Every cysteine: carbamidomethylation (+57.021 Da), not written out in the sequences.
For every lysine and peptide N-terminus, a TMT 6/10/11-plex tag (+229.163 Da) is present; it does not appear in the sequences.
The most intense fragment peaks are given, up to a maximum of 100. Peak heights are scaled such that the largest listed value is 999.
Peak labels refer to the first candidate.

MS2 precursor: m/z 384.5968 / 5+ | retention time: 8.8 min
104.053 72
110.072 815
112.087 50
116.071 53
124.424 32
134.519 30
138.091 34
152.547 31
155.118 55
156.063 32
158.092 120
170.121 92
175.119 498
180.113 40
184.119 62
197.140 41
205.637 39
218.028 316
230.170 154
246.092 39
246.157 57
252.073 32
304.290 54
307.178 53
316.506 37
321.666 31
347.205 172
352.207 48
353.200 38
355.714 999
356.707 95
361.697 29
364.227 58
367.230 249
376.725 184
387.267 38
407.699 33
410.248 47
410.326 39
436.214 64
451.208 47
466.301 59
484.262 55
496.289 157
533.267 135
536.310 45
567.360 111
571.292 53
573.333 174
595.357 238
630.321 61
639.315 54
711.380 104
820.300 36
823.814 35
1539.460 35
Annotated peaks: 175.119 is y1, 246.157 is y2, 347.205 is y3, 484.262 is y4, 571.292 is y5, 321.666 is y6^2+, 407.699 is y8^2+, 451.208 is y9^2+, 367.230 is b1, 184.119 is b1^2+, 466.301 is b2, 711.380 is b4, 316.506 is b6^3+, 639.315 is b10^2+, 158.092 is y1-NH3, 630.321 is b10-H2O^2+, 246.092 is internal-MN, 104.053 is imm(M), 110.072 is imm(H), 112.087 is imm(R-NH3), 230.170 is cleaved tag
ID: HVMNVHASGDASHTAR - secure
PTMs: only the fixed ones | Calculated monoisotopic mass: 1917.9431 Da | Precursor neutral mass: 1917.948 Da

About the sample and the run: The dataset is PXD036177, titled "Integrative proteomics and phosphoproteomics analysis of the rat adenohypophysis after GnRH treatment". Sample source (organism): Rattus norvegicus. Sample conditions: material: adenohypophysis; multiplexed conditions: negative control and GnRH (gonadorelin) treated. Enzyme used for proteolysis: trypsin. The spectra come from Q Exactive HF, and fragmentation was by HCD.